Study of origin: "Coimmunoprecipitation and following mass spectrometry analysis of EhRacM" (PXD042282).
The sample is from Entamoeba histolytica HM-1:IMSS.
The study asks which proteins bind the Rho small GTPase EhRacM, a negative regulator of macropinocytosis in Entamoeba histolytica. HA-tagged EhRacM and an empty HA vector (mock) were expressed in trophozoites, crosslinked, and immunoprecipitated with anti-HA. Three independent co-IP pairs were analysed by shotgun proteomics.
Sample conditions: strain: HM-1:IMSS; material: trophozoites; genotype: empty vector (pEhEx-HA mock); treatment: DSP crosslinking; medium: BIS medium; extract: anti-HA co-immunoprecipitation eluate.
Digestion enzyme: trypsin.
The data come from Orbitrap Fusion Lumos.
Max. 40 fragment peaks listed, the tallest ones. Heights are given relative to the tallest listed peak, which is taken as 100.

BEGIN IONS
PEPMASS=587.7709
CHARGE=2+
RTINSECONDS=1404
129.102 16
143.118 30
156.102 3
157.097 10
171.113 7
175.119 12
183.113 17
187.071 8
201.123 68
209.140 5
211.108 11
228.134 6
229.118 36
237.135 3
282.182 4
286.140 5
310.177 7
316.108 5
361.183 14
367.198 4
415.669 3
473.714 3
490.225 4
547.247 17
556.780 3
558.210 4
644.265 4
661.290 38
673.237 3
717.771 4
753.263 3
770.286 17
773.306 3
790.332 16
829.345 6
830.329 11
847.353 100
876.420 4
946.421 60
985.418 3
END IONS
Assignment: EVVGENGEGER - 99%
Mods: none | Monoisotopic mass: 1173.5262 Da | Precursor mass error: +0.9 ppm | Explained intensity: 79% | Bond coverage: 8 of 10 | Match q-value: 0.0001 | Measured neutral mass: 1173.527 Da
Peak identities:
129.102  int(VG-CO)
157.097  int(VG)
175.119  y1
187.071  int(GE)
201.123  a2
211.108  b2-H2O
229.118  b2
286.140  int(VGE)
310.177  b3-H2O
361.183  y3
367.198  b4-H2O
415.669  y8-NH3++
473.714  y9++
490.225  y4
547.247  y5
644.265  y6-NH3
661.290  y6
773.306  y7-NH3
790.332  y7
829.345  y8-H2O
830.329  y8-NH3
847.353  y8
946.421  y9